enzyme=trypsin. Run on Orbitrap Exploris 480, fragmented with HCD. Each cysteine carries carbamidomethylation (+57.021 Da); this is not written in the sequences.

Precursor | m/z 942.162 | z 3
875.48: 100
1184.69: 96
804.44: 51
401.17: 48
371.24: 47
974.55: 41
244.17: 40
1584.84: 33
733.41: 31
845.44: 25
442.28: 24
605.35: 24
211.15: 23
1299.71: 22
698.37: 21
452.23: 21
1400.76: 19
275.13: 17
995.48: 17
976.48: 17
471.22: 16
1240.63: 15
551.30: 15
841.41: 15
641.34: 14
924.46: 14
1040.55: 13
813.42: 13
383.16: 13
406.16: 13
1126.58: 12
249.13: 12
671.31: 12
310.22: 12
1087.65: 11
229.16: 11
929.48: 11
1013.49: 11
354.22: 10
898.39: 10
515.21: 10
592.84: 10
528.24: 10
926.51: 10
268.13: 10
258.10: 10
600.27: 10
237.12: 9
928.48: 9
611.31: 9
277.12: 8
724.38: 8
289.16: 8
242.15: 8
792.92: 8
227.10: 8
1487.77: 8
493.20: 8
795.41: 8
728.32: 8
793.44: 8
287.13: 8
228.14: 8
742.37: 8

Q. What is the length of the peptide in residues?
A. It has 29 residues.

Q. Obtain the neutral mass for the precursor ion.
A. 2823.464 Da, from (m/z − 1.00728) × 3.

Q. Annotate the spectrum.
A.
m/z 371.24: y3+
m/z 442.28: y4+
m/z 605.35: y5+
m/z 733.41: y6+
m/z 804.44: y7+
m/z 875.48: y8+
m/z 974.55: y9+
m/z 1087.65: y10+
m/z 1184.69: y11+
m/z 592.84: y11++
m/z 1299.71: y12+
m/z 1400.76: y13+
m/z 1487.77: y14+
m/z 1584.84: y15+
m/z 792.92: y15++
m/z 600.27: b7+
m/z 671.31: b8+
m/z 728.32: b9+
m/z 841.41: b10+
m/z 1013.49: b12+
m/z 1126.58: b13+
m/z 1240.63: b14+
m/z 354.22: y3-NH3+
m/z 1040.55: y20-NH3++
m/z 924.46: b11-H2O+
m/z 995.48: b12-H2O+
m/z 813.42: a10+
m/z 211.15: int. PL
m/z 228.14: int. LN
m/z 242.15: int. AGL
m/z 310.22: int. PLV
m/z 401.17: int. PSTD
m/z 471.22: int. PSSGAA
m/z 611.31: int. PSTDPL

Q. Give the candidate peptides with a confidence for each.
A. EAPSSGAAGLTALNPSTDPLVAAQYAPVR, 0.99